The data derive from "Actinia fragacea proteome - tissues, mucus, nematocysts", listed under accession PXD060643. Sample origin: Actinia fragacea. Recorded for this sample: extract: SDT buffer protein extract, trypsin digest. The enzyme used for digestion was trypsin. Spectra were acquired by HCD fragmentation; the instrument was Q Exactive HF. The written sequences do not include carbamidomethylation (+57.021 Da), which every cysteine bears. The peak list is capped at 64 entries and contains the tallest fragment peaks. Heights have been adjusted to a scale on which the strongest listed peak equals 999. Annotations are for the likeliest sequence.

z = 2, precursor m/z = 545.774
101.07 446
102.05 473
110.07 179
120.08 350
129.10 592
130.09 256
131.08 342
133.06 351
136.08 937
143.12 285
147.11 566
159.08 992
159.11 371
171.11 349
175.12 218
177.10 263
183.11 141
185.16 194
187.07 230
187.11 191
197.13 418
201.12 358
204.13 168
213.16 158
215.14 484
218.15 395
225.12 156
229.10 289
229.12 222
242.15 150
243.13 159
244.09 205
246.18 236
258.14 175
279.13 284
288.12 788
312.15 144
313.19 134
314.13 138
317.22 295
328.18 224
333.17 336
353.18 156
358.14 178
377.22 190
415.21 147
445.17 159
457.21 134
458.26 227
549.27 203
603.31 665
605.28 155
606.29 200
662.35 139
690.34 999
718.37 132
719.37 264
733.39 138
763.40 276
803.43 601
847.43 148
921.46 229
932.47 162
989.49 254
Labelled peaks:
102.05: immonium E
129.10: y1-H2O
130.09: y1-NH3
131.08: a2
147.11: y1
159.08: b2
246.18: y2
288.12: b3
314.13: internal-SPE
358.14: internal-PEM
377.22: y3
445.17: internal-SPEM
457.21: internal-PEMV
603.31: y5
690.34: y6
803.43: y7
932.47: y8
989.49: y9
Match: TGEISPEMVK
Chance of being right: 99%
Calculated monoisotopic mass: 1089.5376 Da | Matched intensity: 40% | Cleavages seen: 8 of 9 | Source protein: Triosephosphate isomerase (LOC116304410, A0A6P8IS64) | Position in protein: 74-83 | Measured neutral mass: 1089.533 Da | Stretches of unproven order: P6-E7